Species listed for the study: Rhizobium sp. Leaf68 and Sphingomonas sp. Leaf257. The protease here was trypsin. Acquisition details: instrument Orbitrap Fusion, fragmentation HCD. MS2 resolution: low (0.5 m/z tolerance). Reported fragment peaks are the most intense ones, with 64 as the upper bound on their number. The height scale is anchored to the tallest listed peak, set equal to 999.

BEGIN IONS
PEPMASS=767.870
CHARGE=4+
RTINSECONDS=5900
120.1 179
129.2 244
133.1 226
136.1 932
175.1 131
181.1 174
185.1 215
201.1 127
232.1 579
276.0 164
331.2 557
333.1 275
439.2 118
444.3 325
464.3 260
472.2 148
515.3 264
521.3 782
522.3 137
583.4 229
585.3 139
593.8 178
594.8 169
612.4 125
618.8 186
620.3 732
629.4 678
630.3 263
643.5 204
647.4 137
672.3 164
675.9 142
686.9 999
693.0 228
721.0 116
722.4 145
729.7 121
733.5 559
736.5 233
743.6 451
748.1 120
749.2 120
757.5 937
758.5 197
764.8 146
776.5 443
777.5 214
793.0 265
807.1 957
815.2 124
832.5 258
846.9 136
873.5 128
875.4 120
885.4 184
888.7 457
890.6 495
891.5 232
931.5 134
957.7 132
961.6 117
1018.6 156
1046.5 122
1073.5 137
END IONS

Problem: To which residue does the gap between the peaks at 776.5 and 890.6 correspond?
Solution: That is a gap of 114.1, so it matches asparagine (N) (residue mass 114.0).

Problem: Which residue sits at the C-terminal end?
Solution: It is arginine (R).

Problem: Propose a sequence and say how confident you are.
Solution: DLKDISDAVHAAGGYVYC[Carbamidomethyl]DGANFNAIVGR, 99%

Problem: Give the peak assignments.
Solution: y1 +R 175.1; y2 +G 232.1; y3 +V 331.2; y4 +I 444.3; y5 +A 515.3; y6 +N 629.4; y7 +F 776.5; y8 +N 890.6; y9 +A 961.6; y10 +G 1018.6; b4 472.2; b5 +I 585.3; b6 +S 672.3; b11^2+ 583.4; b12^2+ +A 618.8; b14^2+ +GG 675.9; b15^2+ +Y 757.5; b16^2+ +V 807.1; y6-NH3 612.4; y8-NH3 873.5; a2 201.1; b13^2+ or y12^2+ 647.4; b17^2+ or y16^2+ 888.7; immonium F 120.1; immonium Y 136.1; y6 isotope 630.3; y7 isotope 777.5; y8 isotope 891.5

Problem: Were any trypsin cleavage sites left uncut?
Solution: 1 altogether: after K3.

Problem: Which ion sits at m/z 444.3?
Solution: m/z 444.3: y4, the last 4 residues (IVGR), charge 1+.